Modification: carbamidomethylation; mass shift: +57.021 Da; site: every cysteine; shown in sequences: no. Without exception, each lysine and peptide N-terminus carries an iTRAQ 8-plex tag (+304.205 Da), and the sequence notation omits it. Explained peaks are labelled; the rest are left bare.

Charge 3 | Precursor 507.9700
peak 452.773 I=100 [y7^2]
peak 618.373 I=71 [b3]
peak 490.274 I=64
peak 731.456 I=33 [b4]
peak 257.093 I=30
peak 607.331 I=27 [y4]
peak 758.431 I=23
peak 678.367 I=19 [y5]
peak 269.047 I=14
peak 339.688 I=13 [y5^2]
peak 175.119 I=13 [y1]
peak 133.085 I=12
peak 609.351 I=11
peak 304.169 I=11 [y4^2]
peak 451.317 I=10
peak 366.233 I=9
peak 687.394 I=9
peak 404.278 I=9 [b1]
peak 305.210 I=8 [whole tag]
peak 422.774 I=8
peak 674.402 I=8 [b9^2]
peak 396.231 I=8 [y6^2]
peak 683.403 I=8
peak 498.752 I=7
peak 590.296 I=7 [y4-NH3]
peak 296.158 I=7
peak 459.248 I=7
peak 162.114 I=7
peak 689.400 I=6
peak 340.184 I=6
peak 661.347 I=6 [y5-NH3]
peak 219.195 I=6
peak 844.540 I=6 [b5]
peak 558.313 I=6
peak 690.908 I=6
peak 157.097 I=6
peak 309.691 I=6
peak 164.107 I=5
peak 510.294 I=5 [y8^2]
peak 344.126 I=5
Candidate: VVDLLAP[Oxidation]YRR
Confidence: 0.70
Alternatives: none found
Measured neutral mass: 1520.888 Da

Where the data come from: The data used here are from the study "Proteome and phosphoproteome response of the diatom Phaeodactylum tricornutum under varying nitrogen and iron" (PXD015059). The material is from Phaeodactylum tricornutum. Recorded for this sample: material: cells. Digestion protease: trypsin. These spectra were measured on LTQ Orbitrap Velos.